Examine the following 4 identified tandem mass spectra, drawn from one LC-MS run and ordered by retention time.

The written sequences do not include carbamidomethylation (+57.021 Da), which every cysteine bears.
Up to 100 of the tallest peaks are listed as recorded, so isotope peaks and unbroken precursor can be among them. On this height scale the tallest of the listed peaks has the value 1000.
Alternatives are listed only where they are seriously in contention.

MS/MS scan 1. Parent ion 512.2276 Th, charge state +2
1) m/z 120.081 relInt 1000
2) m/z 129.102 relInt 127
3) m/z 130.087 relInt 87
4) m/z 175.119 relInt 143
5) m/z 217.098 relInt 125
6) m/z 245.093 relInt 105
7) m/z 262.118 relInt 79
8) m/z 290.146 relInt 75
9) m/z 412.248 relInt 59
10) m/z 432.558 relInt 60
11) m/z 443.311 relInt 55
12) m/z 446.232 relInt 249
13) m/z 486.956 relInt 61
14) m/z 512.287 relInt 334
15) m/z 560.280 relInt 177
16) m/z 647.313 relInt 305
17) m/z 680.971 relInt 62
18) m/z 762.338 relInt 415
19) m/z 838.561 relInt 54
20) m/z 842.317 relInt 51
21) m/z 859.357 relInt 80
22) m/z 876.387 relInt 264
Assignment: FNDSNGVDR (near certain, 99%)
Elemental formula: C41H62N14O17; Mass error: -1.1 ppm; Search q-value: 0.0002; Protein's organism: Saccharomyces cerevisiae
Annotation: 175.119 = y1 | 290.146 = y2 | 446.232 = y4 | 560.280 = y5 | 647.313 = y6 | 762.338 = y7 | 876.387 = y8 | 262.118 = b2 | 859.357 = y8-NH3 | 245.093 = b2-NH3 | 120.081 = imm F

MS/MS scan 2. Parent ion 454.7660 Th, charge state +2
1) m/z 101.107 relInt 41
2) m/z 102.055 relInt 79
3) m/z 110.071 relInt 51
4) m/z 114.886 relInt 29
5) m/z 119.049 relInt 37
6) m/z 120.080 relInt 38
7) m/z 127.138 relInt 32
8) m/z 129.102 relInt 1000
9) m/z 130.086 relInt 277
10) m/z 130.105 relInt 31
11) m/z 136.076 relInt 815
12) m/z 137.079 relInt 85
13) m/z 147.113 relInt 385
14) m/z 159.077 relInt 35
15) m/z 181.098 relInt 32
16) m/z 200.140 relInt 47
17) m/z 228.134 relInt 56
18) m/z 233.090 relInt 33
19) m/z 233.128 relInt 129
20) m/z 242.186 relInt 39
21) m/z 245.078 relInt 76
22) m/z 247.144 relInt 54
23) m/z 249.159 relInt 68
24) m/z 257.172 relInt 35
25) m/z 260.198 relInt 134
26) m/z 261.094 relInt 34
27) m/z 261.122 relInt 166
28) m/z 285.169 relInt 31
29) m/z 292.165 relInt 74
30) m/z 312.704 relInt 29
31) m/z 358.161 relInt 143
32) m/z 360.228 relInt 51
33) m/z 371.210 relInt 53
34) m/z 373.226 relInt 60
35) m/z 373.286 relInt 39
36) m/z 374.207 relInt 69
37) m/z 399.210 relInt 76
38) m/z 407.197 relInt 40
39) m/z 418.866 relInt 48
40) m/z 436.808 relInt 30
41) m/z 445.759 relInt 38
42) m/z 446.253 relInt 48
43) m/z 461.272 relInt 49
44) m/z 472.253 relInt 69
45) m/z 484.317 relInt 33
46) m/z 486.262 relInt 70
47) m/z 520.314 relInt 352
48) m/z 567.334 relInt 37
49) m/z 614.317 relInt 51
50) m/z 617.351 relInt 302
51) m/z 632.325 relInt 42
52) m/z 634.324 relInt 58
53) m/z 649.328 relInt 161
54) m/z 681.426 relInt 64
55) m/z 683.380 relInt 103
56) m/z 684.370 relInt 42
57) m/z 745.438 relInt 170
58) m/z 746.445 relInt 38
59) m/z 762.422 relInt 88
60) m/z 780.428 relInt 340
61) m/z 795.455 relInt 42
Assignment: KPYPYLK (near certain, 99%)
Elemental formula: C46H69N9O10; Mass error: +0.8 ppm; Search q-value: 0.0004; Protein's organism: Saccharomyces cerevisiae
Annotation: 147.113 = y1 | 260.198 = y2 | 520.314 = y4 | 683.380 = y5 | 780.428 = y6 | 486.262 = b4 | 649.328 = b5 | 762.422 = b6 | 129.102 = y1-H2O | 130.086 = y1-NH3 | 242.186 = y2-H2O | 371.210 = b3-H2O | 101.107 = a1 | 445.759 = p-H2O 2+ | 446.253 = p-NH3 2+ | 233.128 = int PY-CO | 261.122 = int PY | 374.207 = int PYL | 634.324 = int PYPYL | 136.076 = imm Y | 130.105 = y1-H2O M+1 | 137.079 = imm Y M+1

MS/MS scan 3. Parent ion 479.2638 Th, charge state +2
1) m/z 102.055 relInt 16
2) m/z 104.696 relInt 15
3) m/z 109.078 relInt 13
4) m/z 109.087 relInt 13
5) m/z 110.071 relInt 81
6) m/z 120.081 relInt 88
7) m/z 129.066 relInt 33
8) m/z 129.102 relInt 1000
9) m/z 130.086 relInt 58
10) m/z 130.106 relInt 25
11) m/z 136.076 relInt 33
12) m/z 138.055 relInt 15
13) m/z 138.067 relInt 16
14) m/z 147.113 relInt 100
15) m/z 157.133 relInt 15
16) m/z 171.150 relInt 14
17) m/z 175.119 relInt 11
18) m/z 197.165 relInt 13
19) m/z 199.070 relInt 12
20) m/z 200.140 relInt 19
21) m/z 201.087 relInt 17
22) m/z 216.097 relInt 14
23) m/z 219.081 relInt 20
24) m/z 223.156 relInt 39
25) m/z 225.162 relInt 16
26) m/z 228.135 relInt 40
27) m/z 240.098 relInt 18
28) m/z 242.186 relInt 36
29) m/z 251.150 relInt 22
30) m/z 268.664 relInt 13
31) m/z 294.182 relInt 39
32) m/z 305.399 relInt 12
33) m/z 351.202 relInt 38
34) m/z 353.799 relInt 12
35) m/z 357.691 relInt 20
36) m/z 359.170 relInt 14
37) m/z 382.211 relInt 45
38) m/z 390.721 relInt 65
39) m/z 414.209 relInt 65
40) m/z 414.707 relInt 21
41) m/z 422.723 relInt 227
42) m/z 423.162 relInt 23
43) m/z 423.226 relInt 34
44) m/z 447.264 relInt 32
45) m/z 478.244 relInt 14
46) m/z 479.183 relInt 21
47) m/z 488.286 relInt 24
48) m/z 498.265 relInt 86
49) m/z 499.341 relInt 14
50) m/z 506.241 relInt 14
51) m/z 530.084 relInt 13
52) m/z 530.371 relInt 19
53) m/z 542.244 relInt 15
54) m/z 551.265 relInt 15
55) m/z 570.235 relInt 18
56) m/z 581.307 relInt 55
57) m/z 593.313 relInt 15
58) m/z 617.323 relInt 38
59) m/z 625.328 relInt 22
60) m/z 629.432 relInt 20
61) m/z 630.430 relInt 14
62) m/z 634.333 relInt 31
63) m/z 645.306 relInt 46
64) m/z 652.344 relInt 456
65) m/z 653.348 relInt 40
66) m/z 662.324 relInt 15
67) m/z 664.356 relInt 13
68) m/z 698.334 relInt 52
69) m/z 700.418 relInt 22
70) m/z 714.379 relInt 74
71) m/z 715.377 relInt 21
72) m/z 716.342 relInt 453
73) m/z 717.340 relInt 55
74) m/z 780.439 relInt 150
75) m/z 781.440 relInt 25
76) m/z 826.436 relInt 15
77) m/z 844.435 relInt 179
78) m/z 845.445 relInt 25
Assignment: IKAM(ox)FGFK (near certain, 99%)
Elemental formula: C46H72N10O10S; Mass error: -2.4 ppm; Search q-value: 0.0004; Protein's organism: Saccharomyces cerevisiae
Annotation: 147.113 = y1 | 294.182 = y2 | 351.202 = y3 | 498.265 = y4 | 645.306 = y5 | 716.342 = y6 | 844.435 = y7 | 422.723 = y7 2+ | 242.186 = b2 | 664.356 = b6 | 129.102 = y1-H2O | 130.086 = y1-NH3 | 581.307 = y5-CH4SO | 652.344 = y6-CH4SO | 780.439 = y7-CH4SO | 390.721 = y7-CH4SO 2+ | 414.209 = y7-NH3 2+ | 225.162 = b2-NH3 | 447.264 = p-CH4SO 2+ | 120.081 = imm F | 130.106 = y1-H2O M+1 | 423.226 = y7 2+ M+1 | 653.348 = y6-CH4SO M+1 | 717.340 = y6 M+1 | 781.440 = y7-CH4SO M+1 | 845.445 = y7 M+1

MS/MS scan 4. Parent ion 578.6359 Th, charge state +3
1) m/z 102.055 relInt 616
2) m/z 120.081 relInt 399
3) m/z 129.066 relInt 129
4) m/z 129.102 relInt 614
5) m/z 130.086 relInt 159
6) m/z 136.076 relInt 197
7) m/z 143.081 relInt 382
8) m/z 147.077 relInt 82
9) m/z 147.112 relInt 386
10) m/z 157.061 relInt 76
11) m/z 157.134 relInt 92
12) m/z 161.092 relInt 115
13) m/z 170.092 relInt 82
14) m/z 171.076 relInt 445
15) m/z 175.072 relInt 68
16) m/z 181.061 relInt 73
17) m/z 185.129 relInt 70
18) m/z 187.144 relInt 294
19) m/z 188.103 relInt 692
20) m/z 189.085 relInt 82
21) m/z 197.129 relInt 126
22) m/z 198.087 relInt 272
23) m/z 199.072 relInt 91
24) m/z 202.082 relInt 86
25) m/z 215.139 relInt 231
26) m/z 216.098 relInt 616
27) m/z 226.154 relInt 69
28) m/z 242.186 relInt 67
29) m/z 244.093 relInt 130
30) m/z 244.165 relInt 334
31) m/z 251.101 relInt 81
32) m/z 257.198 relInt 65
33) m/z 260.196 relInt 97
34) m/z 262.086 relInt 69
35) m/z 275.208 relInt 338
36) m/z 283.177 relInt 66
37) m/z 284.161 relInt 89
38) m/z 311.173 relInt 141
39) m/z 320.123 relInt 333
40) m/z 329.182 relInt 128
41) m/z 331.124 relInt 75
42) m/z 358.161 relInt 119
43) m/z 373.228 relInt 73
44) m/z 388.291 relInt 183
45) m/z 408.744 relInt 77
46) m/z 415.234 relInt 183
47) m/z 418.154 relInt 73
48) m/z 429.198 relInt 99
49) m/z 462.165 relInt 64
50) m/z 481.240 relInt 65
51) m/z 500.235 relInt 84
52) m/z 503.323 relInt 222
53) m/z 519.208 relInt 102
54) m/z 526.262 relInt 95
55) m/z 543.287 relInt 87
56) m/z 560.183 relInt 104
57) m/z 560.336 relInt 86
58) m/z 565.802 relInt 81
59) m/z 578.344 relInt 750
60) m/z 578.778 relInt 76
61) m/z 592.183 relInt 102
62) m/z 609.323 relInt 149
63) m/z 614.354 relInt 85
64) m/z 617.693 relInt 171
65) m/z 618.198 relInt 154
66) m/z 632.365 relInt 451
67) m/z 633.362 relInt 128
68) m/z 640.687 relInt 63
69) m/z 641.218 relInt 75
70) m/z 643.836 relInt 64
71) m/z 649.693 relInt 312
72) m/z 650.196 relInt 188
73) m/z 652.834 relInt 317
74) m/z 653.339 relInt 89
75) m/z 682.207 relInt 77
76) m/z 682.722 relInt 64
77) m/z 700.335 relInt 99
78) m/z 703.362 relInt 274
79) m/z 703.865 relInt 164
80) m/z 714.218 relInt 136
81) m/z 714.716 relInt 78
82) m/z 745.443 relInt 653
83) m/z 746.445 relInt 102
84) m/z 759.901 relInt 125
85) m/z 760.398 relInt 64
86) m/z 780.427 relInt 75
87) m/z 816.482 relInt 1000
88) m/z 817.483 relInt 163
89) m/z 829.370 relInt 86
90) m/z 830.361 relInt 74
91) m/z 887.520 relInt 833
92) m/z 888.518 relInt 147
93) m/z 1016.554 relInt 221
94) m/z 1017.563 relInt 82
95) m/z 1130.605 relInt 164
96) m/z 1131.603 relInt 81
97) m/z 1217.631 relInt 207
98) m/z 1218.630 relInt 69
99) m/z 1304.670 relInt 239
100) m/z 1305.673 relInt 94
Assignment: NTLTSSNEAALEDIKK (near certain, 99%)
Elemental formula: C72H124N20O29; Mass error: +0.9 ppm; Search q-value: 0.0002; Protein's organism: Saccharomyces cerevisiae
Annotation: 147.112 = y1 | 275.208 = y2 | 388.291 = y3 | 503.323 = y4 | 632.365 = y5 | 745.443 = y6 | 373.228 = y6 2+ | 816.482 = y7 | 408.744 = y7 2+ | 887.520 = y8 | 1016.554 = y9 | 1130.605 = y10 | 565.802 = y10 2+ | 1217.631 = y11 | 609.323 = y11 2+ | 1304.670 = y12 | 652.834 = y12 2+ | 703.362 = y13 2+ | 759.901 = y14 2+ | 216.098 = b2 | 329.182 = b3 | 129.102 = y1-H2O | 130.086 = y1-NH3 | 257.198 = y2-H2O | 614.354 = y5-H2O | 643.836 = y12-H2O 2+ | 198.087 = b2-H2O | 199.072 = b2-NH3 | 311.173 = b3-H2O | 500.235 = b5-NH3 | 700.335 = b7-H2O | 829.370 = b8-H2O | 830.361 = b8-NH3 | 188.103 = a2 | 143.081 = int AA | 147.077 = int SS-CO | 157.061 = int SS-H2O | 157.134 = int AL-CO | 161.092 = int TS-CO | 171.076 = int TS-H2O | 175.072 = int SS | 185.129 = int AL | 187.144 = int TL-CO | 189.085 = int TS | 197.129 = int TL-H2O | 202.082 = int SN | 215.139 = int TL | 242.186 = int IK | 244.093 = int NE | 331.124 = int SNE | 358.161 = int LED | 418.154 = int SSNE | 429.198 = int ALED | 102.055 = imm E | 653.339 = y12 2+ M+1 | 703.865 = y13 2+ M+1 | 746.445 = y6 M+1 | 760.398 = y14 2+ M+1 | 817.483 = y7 M+1 | 888.518 = y8 M+1 | 1017.563 = y9 M+1 | 1131.603 = y10 M+1 | 1218.630 = y11 M+1 | 1305.673 = y12 M+1

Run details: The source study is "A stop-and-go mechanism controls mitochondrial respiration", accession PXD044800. The sample derives from Saccharomyces cerevisiae. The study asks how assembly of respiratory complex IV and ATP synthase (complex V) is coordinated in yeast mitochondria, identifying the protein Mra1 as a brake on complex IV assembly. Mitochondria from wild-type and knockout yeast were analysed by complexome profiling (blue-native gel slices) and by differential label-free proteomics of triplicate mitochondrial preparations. Sample details: material: mitochondria. Peptides were generated by digestion with trypsin. Instrument used: Orbitrap Exploris 480.